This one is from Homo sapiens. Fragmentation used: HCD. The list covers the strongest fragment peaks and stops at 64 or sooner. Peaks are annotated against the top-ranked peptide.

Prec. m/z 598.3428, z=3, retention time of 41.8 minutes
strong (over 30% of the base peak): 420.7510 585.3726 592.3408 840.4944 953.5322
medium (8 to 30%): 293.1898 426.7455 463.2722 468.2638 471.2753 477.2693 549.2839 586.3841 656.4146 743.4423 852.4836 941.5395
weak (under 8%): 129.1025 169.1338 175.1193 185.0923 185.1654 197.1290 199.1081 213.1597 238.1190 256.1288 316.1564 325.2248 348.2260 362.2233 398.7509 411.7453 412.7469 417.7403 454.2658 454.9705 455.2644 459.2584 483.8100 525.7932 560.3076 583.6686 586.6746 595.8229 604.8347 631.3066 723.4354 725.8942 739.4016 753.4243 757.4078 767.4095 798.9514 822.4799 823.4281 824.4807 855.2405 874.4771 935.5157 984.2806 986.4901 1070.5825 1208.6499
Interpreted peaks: y1 +R (175.1193) | y5 (585.3726) | y5²⁺ (293.1898) | y6 +A (656.4146) | y7 +S (743.4423) | y8 +P (840.4944) | y8²⁺ (420.7510) | y9 +T (941.5395) | y9²⁺ (471.2753) | y10 +E (1070.5825) | y11²⁺ +L (592.3408) | y15²⁺ (798.9514) | b2 +PV (197.1290) | b3 +K (325.2248) | b7 (723.4354) | b7²⁺ (362.2233) | b8 +E (852.4836) | b8²⁺ (426.7455) | b9 +T (953.5322) | b9²⁺ (477.2693) | b10²⁺ +P (525.7932) | b12 +SA (1208.6499) | b12²⁺ (604.8347) | y8-H2O (822.4799) | y8-H2O²⁺ (411.7453) | y14-H2O²⁺ (725.8942) | b8-H2O²⁺ (417.7403) | b9-H2O (935.5157) | b9-H2O²⁺ (468.2638) | b11-H2O²⁺ (560.3076) | b12-H2O²⁺ (595.8229) | a2 (169.1338) | int. PS (185.0923) | int. PT (199.1081) | int. PSA-H2O (238.1190) | int. PSA (256.1288)
Best hit: PVKPTSLETPSAPLLSR
Certainty: 99%
Molecular formula: C80H137N21O25
Calculated mass: 1792.0094 Da
Mass error: -1.6 ppm
Explained intensity: 80%
Bonds covered: 10 of 16
Species: Homo sapiens
Precursor neutral mass: 1792.007 Da